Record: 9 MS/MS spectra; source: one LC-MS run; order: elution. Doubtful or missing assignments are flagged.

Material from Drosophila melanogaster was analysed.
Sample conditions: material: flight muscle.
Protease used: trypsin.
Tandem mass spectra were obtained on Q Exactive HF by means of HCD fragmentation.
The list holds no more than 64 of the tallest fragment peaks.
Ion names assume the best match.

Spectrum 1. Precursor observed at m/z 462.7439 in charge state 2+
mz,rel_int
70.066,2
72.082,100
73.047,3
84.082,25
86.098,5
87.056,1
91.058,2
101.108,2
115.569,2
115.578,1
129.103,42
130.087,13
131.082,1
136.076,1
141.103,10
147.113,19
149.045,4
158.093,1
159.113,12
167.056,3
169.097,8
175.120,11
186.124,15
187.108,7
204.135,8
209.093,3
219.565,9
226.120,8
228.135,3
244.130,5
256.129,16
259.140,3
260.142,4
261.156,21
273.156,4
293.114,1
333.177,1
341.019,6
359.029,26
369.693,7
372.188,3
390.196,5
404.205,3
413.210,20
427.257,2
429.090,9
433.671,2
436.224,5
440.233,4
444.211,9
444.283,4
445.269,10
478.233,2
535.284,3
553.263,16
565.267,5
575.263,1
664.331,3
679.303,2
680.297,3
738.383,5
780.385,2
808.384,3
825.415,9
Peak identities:
147.113 y1 +K
261.156 y2 +N
390.196 y3 +E
553.263 y4 +Y
738.383 y5 +K(cam)
369.693 y5^2+
825.415 y6 +S
413.210 y6^2+
187.108 b2 +VS
535.284 b4 +K(cam)Y
664.331 b5 +E
129.103 y1-18
130.087 y1-17
244.130 y2-17
372.188 y3-18
808.384 y6-17
404.205 y6-18^2+
169.097 b2-18
259.140 b4-18^2+
159.113 a2
273.156 internal SK(cam)
293.114 internal YE
436.224 internal SK(cam)Y
478.233 internal K(cam)YE
565.267 internal SK(cam)YE
72.082 immonium V
84.082 immonium K-17
87.056 immonium N
101.108 immonium K
136.076 immonium Y
Candidate sequences: {"VSK(cam)YENK": "90%"}

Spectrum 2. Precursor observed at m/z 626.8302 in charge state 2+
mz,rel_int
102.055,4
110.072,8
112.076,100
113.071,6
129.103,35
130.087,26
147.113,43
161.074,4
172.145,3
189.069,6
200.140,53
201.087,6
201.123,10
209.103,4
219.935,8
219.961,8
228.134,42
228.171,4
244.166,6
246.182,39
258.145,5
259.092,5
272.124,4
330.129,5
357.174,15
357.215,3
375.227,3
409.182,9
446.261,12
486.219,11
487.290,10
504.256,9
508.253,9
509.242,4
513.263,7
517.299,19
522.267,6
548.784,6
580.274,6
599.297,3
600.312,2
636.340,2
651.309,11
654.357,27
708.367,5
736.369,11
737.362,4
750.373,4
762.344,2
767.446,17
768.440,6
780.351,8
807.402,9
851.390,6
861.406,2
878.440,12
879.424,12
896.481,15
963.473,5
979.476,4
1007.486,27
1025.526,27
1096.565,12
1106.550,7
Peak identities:
147.113 y1 +K
246.182 y2 +V
375.227 y3 +E
446.261 y4 +A
517.299 y5 +A
654.357 y6 +H
767.446 y7 +L
896.481 y8 +E
1025.526 y9 +E
513.263 y9^2+
1096.565 y10 +A
548.784 y10^2+
228.134 b2 +K(fo)A
357.174 b3 +E
486.219 b4 +E
599.297 b5 +L
736.369 b6 +H
807.402 b7 +A
878.440 b8 +A
1007.486 b9 +E
1106.550 b10 +V
130.087 y1-17
228.171 y2-18
357.215 y3-18
636.340 y6-18
504.256 y9-18^2+
861.406 b8-17
129.103 a1
200.140 a2
708.367 a6
201.087 internal AE
209.103 internal HA
259.092 internal EE
272.124 internal AAE
330.129 internal AEE
409.182 internal HAAE
102.055 immonium E
110.072 immonium H
Candidate sequences: {"K(fo)AEELHAAEVK": "90%"}

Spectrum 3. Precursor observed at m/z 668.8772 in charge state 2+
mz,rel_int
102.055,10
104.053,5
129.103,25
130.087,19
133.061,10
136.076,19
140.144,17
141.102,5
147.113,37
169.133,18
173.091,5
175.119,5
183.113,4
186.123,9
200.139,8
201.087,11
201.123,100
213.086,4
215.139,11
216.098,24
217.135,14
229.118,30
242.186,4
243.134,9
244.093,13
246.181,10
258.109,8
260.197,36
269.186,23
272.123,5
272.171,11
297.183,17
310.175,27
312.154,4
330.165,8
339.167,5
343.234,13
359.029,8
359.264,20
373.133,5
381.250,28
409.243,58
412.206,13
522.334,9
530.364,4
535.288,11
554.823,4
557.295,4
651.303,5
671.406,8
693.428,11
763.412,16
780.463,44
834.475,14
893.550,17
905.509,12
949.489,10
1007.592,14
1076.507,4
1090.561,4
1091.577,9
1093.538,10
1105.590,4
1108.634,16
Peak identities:
147.113 y1 +K
246.181 y2 +V
530.364 y4 +K(cam)V
693.428 y5 +Y
780.463 y6 +S
893.550 y7 +L
1007.592 y8 +N
1108.634 y9 +T
554.823 y9^2+
229.118 b2 +DI
330.165 b3 +T
557.295 b5 +NL
1091.577 b9
129.103 y1-18
130.087 y1-17
312.154 b3-18
201.123 a2
535.288 internal SYK(cam)V
136.076 immonium Y
Candidate sequences: {"DITNLSYK(cam)VVK": "75%"}

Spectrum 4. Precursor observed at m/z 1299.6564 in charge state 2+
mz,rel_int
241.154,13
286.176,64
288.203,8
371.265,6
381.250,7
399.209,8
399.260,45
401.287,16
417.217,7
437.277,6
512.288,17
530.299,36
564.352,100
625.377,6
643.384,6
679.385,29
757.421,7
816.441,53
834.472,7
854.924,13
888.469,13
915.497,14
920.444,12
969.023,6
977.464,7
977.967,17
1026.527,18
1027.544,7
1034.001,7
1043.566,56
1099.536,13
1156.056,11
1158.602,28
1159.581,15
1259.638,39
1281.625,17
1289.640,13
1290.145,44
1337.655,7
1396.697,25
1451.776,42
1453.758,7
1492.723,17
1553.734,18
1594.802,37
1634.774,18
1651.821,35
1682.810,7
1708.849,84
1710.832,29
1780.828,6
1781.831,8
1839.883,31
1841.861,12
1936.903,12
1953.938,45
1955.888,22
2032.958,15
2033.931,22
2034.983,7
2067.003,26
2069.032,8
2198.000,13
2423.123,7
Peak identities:
288.203 y2 +LR
401.287 y3 +L
564.352 y4 +Y
679.385 y5 +D
816.441 y6 +H
915.497 y7 +V
1043.566 y8 +Q
1158.602 y9 +D
1259.638 y10 +T
1396.697 y11 +H
1594.802 y13 +PT
1651.821 y14 +G
1708.849 y15 +G
854.924 y15^2+
1839.883 y16 +M
920.444 y16^2+
1953.938 y17 +N
977.464 y17^2+
2067.003 y18 +L
1034.001 y18^2+
1099.536 y19^2+ +M
1156.056 y20^2+ +L
286.176 b3 +TAI
399.260 b4 +L
530.299 b5 +M
643.384 b6 +L
757.421 b7 +N
888.469 b8 +M
1337.655 b13
1553.734 b15 +TD
2032.958 b19
1026.527 y8-17
1634.774 y14-17
1936.903 y17-17
381.250 b4-18
512.288 b5-18
625.377 b6-18
371.265 a4
1289.640 parent-18^2+
1290.145 parent-17^2+
977.967 y17^2+ iso1
Candidate sequences: {"TAILMLNMGGPTHTDQVHDYLLR at M+2": "99%"}

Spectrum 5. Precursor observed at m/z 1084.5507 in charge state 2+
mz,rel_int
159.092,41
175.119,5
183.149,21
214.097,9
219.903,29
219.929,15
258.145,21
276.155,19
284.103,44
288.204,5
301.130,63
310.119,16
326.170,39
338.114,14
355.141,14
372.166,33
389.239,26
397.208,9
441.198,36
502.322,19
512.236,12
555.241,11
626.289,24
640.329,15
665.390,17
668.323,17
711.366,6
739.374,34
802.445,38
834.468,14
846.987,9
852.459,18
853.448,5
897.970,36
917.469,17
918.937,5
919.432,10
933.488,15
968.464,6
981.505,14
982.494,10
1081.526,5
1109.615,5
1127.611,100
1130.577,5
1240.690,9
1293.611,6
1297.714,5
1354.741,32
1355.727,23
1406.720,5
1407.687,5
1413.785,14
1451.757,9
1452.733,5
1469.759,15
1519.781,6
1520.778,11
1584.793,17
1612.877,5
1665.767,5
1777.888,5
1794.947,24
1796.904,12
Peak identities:
276.155 y2 +EK
389.239 y3 +I
502.322 y4 +I
665.390 y5 +Y
802.445 y6 +H
917.469 y7 +D
1127.611 y9 +PI
1240.690 y10 +L
1297.714 y11 +G
1354.741 y12 +G
1469.759 y13 +D
1584.793 y14 +D
1794.947 y16 +PL
897.970 y16^2+
933.488 y17^2+ +A
301.130 b2 +WN
372.166 b3 +A
258.145 y2-18
1109.615 y9-18
1451.757 y13-18
1452.733 y13-17
981.505 y18-18^2+
284.103 b2-17
355.141 b3-17
326.170 internal PLD
397.208 internal APLD
441.198 internal PLDD
555.241 internal PLDDGG
626.289 internal PIDHY
739.374 internal PIDHYI
159.092 immonium W
Candidate sequences: {"WNAPLDDGGLPIDHYIIEK at M+2": "99%"}

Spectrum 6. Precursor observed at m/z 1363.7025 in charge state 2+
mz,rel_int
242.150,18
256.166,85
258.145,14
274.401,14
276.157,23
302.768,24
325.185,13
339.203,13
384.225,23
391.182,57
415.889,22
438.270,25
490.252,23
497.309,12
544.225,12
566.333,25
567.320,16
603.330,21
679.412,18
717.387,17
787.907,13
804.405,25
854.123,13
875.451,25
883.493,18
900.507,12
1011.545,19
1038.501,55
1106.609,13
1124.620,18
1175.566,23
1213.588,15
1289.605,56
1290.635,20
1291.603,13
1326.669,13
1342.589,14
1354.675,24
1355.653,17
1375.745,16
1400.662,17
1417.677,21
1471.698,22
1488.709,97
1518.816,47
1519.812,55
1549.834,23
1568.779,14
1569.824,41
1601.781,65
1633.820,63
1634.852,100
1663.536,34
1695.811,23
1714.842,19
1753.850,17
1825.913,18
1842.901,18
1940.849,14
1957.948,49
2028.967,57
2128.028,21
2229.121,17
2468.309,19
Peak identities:
276.157 y2 +EK
391.182 y3 +D
490.252 y4 +V
603.330 y5 +L
717.387 y6 +N
804.405 y7 +S
875.451 y8 +A
1038.501 y9 +Y
1175.566 y10 +H
1289.605 y11 +N
1417.677 y12 +Q
1488.709 y13 +A
1601.781 y14 +I
1714.842 y15 +L
1842.901 y16 +Q
1957.948 y17 +D
2028.967 y18 +A
2128.028 y19 +V
2229.121 y20 +T
256.166 b3 +IAA
497.309 b5 +LQ
883.493 b9
1011.545 b10 +Q
1124.620 b11 +L
258.145 y2-18
1400.662 y12-17
1471.698 y13-17
1825.913 y16-17
679.412 b7-18
1106.609 b11-18
1354.675 parent-17^2+
242.150 internal LQ
384.225 internal AALQ
Candidate sequences: {"IAALQTVADQLIAQNHYASNLVDEK at M+1": "90%"}

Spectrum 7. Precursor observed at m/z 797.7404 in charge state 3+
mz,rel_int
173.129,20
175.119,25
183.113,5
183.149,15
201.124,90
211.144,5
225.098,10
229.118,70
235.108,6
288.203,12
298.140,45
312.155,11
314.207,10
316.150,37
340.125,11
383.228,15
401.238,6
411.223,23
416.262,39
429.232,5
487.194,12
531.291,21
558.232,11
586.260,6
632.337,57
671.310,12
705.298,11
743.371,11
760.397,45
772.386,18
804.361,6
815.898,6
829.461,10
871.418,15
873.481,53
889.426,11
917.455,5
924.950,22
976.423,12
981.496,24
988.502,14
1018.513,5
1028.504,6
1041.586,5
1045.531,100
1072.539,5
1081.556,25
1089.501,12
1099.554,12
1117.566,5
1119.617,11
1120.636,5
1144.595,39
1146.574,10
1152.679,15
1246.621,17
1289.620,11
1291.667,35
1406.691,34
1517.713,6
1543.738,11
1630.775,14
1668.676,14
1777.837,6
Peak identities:
175.119 y1 +R
288.203 y2 +L
416.262 y3 +Q
531.291 y4 +D
632.337 y5 +T
760.397 y6 +Q
873.481 y7 +L
988.502 y8 +D
1045.531 y9 +G
1144.595 y10 +V
1291.667 y11 +F
1406.691 y12 +D
1543.738 y13 +H
772.386 y13^2+
1630.775 y14 +S
1777.837 y15 +F
889.426 y15^2+
924.950 y16^2+ +A
981.496 y17^2+ +I
1081.556 y19^2+ +SI
229.118 b2 +VE
316.150 b3 +S
429.232 b4 +I
1099.554 b10
1246.621 b11 +F
1517.713 b14 +VGD
815.898 b15^2+ +L
743.371 y6-17
1028.504 y9-17
1072.539 y19-18^2+
298.140 b3-18
411.223 b4-18
829.461 b8-18
871.418 b16-17^2+
201.124 a2
401.238 a4
225.098 internal SH
235.108 internal FS
314.207 internal SII
340.125 internal SHD
487.194 internal FSHD
Candidate sequences: {"VESIIAFSHDFVGDLQTDQLR at M+1": "99%"}

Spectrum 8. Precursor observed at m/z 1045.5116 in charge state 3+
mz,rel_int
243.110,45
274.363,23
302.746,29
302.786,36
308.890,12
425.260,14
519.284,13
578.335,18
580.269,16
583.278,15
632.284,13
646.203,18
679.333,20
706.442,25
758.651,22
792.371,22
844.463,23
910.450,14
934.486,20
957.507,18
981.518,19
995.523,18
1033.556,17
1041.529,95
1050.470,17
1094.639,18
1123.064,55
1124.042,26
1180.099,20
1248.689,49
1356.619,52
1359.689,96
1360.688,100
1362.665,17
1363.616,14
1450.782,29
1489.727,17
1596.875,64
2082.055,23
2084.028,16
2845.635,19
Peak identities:
844.463 y6
981.518 y7 +H
1248.689 y10 +GPL
1450.782 y12 +TT
2082.055 y18
1041.529 y18^2+
1123.064 y19^2+ +Y
243.110 b3 +NAG
646.203 b6-17
632.284 internal PAAFNM
Candidate sequences: {"NAGC(cam)EMIIYPAAFNMTTGPLHWELLQR at M+1": "90%"}

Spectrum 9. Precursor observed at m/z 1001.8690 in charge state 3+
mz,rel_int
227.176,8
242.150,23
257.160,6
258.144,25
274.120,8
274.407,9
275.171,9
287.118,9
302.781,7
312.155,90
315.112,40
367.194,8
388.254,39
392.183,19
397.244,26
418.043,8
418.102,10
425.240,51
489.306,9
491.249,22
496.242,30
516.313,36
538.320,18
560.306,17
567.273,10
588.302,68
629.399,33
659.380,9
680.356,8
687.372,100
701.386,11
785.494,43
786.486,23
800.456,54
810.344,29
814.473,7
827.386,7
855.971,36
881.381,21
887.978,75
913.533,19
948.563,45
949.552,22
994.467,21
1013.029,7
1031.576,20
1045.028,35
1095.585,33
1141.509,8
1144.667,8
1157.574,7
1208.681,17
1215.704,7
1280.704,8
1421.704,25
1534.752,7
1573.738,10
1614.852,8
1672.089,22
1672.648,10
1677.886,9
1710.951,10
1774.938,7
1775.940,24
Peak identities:
275.171 y2 +QK
388.254 y3 +L
516.313 y4 +Q
629.399 y5 +L
785.494 y7 +GV
948.563 y8 +Y
1095.585 y9 +M(ox)
1208.681 y10 +L
1677.886 y15
1774.938 y16 +P
887.978 y16^2+
1045.028 y19^2+ +PGC(cam)
227.176 b2 +II
538.320 b5 +PVD
814.473 b7 +IY
913.533 b8 +V
257.160 y2-18
258.144 y2-17
1144.667 y10-64
1215.704 y11-64
1710.951 y16-64
855.971 y16-64^2+
1013.029 y19-64^2+
312.155 internal PVD
315.112 internal PGC(cam)
367.194 internal PPTA
392.183 internal DIY
425.240 internal IPVD
491.249 internal VDIY
496.242 internal PPTAE
567.273 internal PPTAEA
588.302 internal PVDIY
687.372 internal PVDIYV
1775.940 y16 iso1
Candidate sequences: {"IIPVDIYVPGC(cam)PPTAEALM(ox)YGVLQLQK at M+2": "99%"}